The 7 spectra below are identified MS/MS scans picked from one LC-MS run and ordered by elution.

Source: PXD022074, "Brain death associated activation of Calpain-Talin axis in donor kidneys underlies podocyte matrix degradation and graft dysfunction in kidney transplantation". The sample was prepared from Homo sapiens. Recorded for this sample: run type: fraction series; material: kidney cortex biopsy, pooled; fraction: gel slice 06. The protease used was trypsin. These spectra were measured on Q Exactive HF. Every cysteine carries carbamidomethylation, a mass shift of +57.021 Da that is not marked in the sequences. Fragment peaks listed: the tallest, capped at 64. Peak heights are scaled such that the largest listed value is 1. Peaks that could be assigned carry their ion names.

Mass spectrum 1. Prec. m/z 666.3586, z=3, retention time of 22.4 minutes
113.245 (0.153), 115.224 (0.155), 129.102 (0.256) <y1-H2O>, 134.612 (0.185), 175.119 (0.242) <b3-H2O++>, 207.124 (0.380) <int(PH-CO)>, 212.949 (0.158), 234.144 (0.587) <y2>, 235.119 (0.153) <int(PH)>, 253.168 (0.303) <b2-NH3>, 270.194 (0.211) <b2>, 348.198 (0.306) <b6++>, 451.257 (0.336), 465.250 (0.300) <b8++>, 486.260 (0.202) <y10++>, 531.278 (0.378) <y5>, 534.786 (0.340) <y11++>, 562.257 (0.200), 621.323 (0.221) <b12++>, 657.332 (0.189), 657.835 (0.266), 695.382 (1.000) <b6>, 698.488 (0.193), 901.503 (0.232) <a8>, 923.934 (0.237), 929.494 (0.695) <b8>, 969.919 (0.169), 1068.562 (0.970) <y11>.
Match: LRPEAQPHPSAGPKPAESK
How sure: 0.90
Also possible: none

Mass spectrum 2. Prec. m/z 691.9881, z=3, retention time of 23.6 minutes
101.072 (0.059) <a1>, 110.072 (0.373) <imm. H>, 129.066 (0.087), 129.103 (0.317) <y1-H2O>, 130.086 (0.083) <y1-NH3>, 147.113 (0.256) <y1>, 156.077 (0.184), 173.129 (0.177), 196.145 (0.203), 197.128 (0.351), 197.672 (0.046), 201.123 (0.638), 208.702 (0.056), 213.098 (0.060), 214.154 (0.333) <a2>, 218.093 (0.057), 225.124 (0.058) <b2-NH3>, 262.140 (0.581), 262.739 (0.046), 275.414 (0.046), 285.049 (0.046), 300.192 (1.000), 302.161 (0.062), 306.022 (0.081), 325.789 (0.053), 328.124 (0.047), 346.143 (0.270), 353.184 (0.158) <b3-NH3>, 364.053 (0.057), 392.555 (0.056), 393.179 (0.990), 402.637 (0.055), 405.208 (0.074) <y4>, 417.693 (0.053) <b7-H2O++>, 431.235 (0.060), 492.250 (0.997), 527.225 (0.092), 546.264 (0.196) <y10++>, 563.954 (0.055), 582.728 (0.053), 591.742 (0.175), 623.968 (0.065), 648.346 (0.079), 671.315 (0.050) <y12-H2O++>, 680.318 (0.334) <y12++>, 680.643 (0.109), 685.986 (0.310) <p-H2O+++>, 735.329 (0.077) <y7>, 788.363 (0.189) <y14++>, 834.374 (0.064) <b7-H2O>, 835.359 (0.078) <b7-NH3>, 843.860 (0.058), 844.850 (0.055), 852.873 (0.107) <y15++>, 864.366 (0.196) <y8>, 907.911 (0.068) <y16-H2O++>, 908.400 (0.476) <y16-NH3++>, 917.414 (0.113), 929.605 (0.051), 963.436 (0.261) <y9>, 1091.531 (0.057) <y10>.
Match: QIQESEHMKVENSENGSK
How sure: 0.99
Also possible: none

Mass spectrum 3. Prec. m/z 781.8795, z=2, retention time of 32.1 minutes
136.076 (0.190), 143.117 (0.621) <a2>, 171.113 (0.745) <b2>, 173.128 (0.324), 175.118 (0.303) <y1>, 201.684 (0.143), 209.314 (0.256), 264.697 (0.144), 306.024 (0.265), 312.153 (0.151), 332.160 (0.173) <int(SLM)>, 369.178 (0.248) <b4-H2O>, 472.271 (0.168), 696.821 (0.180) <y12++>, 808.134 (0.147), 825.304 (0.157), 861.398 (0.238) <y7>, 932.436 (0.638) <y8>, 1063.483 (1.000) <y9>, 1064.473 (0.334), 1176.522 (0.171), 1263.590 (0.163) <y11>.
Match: AVESLMAANEEKDR
How sure: 0.90
Also possible: none

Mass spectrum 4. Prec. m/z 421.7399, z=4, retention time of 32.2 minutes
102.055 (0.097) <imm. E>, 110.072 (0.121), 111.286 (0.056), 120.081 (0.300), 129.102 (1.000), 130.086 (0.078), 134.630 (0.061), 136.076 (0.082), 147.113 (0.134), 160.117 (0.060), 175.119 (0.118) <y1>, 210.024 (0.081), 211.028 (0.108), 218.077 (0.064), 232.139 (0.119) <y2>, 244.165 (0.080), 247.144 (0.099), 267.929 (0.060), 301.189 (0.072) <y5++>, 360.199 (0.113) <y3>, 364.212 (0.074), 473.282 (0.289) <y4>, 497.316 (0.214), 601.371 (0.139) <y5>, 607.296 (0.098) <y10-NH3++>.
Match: VKLLQEENEKLQGR
How sure: 0.90
Also possible: none

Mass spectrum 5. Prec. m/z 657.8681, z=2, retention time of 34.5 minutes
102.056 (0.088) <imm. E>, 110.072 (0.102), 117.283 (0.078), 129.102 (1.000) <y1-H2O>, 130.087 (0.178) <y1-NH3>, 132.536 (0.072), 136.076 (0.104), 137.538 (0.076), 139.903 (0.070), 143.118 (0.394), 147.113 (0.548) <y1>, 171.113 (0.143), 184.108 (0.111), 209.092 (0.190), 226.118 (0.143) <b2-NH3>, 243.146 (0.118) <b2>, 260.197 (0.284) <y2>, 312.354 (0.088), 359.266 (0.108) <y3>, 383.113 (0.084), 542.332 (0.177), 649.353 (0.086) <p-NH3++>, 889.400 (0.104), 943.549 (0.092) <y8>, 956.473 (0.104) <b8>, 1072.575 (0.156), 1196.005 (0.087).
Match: NKEQEDIVVLK
How sure: 0.99
Also possible: none

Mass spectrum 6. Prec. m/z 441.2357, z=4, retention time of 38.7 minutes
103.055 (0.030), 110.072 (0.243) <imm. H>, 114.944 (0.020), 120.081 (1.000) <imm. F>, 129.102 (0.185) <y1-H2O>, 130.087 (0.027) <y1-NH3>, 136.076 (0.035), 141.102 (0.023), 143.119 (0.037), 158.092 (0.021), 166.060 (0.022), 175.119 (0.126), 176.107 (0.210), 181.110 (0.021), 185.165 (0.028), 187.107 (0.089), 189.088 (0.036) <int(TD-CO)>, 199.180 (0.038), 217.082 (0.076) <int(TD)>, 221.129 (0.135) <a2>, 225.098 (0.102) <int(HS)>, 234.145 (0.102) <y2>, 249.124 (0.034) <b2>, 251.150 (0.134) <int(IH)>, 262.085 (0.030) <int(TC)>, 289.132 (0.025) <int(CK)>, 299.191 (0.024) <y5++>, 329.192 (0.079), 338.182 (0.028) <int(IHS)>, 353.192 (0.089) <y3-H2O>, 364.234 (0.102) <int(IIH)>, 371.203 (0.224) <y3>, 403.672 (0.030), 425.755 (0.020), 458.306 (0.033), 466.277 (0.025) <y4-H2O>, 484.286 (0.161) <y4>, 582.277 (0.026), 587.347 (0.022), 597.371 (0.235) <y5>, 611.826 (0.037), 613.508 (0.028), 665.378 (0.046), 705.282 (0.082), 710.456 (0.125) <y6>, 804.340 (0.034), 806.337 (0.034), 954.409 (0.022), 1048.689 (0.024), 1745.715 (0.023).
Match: FTCKEATDVIIIHSK
How sure: 0.90
Also possible: none

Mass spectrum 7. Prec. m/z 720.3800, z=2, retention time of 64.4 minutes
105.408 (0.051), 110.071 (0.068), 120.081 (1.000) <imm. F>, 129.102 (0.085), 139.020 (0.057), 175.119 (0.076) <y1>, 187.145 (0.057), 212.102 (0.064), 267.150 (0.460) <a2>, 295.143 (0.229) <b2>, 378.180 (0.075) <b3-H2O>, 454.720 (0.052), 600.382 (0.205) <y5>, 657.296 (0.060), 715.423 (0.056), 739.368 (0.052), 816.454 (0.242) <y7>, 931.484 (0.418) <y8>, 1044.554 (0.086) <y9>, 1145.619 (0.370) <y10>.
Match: FFTLDTDLQALR
How sure: 0.99
Also possible: none